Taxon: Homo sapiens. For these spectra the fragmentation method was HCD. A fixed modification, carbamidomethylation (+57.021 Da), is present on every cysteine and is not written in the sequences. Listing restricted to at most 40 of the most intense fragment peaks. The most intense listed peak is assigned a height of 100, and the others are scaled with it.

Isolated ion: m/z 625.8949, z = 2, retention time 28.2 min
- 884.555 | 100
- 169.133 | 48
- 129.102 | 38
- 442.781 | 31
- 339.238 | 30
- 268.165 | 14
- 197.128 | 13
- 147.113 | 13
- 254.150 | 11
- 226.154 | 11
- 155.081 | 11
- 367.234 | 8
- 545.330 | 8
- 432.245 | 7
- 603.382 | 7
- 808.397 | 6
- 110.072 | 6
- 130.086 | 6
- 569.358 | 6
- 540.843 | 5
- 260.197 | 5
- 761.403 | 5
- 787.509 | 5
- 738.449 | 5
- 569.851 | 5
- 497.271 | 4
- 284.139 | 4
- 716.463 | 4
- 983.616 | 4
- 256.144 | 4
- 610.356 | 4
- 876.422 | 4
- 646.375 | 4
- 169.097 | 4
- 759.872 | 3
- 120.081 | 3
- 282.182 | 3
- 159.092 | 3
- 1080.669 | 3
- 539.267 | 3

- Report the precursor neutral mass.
  1249.775 Da, obtained as 2 × (m/z − 1.00728).

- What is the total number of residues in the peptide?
  Length: 13 residues.

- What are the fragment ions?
  147.113 y1
603.382 y6
716.463 y7
787.509 y8
884.555 y9
442.781 y9++
983.616 y10
1080.669 y11
540.843 y11++
569.358 y12++
268.165 b3
367.234 b4
129.102 y1-H2O
130.086 y1-NH3
339.238 a4
155.081 GP internal
169.097 PA internal
169.133 PV-CO internal
197.128 PV internal
254.150 GPV internal
282.182 PAI internal
497.271 PAISGA internal

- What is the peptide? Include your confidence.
  IGPVPAISGALKK, 98%

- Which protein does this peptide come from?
  3-ketoacyl-CoA thiolase, mitochondrial (ACAA2, P42765), residues 294 to 306.

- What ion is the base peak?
  Ion: y9. m/z: 884.555. Corresponds to the last 9 residues (PAISGALKK), charge 1+.

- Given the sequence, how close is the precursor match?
  Theoretical m/z = 625.8952, thus error = -0.4 ppm.

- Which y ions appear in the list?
  y1, y6, y7, y8, y9, y10, y11 and y12.